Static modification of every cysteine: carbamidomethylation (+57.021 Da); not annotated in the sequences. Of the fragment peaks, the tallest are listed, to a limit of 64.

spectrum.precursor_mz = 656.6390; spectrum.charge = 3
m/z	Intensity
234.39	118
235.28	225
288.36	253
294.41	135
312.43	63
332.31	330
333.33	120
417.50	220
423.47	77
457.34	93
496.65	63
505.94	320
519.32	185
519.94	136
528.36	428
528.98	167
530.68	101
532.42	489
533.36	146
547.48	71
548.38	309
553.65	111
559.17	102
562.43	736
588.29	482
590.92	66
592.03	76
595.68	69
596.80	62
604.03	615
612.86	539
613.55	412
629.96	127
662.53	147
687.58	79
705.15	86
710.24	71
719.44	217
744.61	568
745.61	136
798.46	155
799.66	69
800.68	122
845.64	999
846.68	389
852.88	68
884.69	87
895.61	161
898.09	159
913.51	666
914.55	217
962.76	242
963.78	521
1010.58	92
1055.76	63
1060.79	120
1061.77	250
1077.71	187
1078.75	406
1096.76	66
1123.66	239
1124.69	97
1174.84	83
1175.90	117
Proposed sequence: DGLHNM(+15.99)GGDPITVIDEIR (prob. 0.98)
PTMs: oxidation on M6
Theoretical neutral mass: 1966.9418 Da
Precursor error: -23.7 ppm
Explained intensity: 54%
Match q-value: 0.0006
From protein: Complement factor B (CFB, P00751)
Residues: 389-406
Taxon: Homo sapiens
Neutral mass: 1966.895 Da
Peak labels:
288.36: y2 +IR
417.50: y3 +E
532.42: y4 +D
744.61: y6 +VI
845.64: y7 +T
1055.76: y9 +PI
528.36: y9++
798.46: b8
913.51: b9 +D
457.34: b9++
1010.58: b10 +P
505.94: b10++
1123.66: b11 +I
562.43: b11++
612.86: b12++ +T
662.53: b13++ +V
604.03: b12-H2O++
519.32: b5-H2O or y9-H2O++
533.36: y4 isotope
745.61: y6 isotope
846.68: y7 isotope
914.55: b9 isotope
1124.69: b11 isotope

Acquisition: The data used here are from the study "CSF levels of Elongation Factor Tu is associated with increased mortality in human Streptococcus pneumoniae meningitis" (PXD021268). Derived from Homo sapiens. Sample details: material: cerebrospinal fluid; clinical group: pneumococcal meningitis; time: hospital admission, before antibiotics. Digestion: trypsin. Tandem mass spectra were obtained on LTQ Orbitrap by means of CID fragmentation. Low-resolution MS/MS; allow 0.5 m/z on fragment masses.